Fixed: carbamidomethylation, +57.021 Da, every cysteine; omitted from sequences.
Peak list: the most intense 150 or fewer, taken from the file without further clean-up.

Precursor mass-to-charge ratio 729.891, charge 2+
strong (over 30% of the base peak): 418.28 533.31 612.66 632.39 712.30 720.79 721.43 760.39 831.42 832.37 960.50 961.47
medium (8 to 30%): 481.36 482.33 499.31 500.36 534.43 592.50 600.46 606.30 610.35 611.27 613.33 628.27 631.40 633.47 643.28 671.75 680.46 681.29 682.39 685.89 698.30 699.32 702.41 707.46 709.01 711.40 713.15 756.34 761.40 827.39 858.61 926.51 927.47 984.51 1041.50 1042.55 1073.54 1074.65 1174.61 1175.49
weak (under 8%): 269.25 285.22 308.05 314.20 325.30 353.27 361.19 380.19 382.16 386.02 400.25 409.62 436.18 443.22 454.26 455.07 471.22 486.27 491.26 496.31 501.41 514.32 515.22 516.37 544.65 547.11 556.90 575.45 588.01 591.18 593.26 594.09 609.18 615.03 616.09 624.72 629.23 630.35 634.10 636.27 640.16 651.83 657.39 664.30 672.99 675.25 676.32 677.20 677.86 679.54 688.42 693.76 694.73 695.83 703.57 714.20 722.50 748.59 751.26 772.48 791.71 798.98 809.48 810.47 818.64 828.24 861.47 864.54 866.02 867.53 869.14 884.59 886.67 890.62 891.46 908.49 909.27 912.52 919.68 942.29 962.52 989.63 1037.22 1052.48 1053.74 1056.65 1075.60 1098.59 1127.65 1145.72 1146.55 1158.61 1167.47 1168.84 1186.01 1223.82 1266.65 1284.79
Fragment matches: 285.22 = b3, 361.19 = y3, 400.25 = y4-H2O, 418.28 = y4, 481.36 = b5-H2O, 499.31 = b5, 500.36 = b5 isotope, 515.22 = y5-H2O, 533.31 = y5, 534.43 = y5 isotope, 610.35 = b6-H2O, 628.27 = b6, 629.23 = b6 isotope, 632.39 = y6, 633.47 = y6 isotope, 680.46 = y13 2+, 681.29 = b7-H2O, 720.79 = parent-H2O 2+, 760.39 = y7, 761.40 = y7 isotope, 809.48 = b8-H2O, 827.39 = b8, 828.24 = b8 isotope, 831.42 = y8, 832.37 = y8 isotope, 908.49 = b9-H2O, 926.51 = b9, 927.47 = b9 isotope, 960.50 = y9, 961.47 = y9 isotope, 1041.50 = b10, 1042.55 = b10 isotope, 1073.54 = y10, 1074.65 = y10 isotope, 1098.59 = b11, 1174.61 = y11, 1175.49 = y11 isotope, 1266.65 = b13-H2O
Best candidate: VGQTLEAQVDGSVR (prob. 99%)
Elemental formula: C60H103N19O23
Calculated monoisotopic mass: 1457.7474 Da
Bond coverage: 10 of 13
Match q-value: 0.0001
Neutral mass: 1457.767 Da
Order not fixed by the main ion series: G2-Q3, S12-R14

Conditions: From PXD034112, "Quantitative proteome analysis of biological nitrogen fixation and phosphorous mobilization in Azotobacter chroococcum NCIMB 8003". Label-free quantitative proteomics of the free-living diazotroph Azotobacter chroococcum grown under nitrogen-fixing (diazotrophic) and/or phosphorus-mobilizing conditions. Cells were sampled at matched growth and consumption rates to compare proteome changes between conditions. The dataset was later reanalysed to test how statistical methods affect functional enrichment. Experimental condition: organism: Azotobacter chroococcum; strain: NCIMB 8003; material: cells. The digesting enzyme was trypsin. Data were collected with CID fragmentation on Orbitrap Fusion. Fragment tolerance: 0.5 m/z.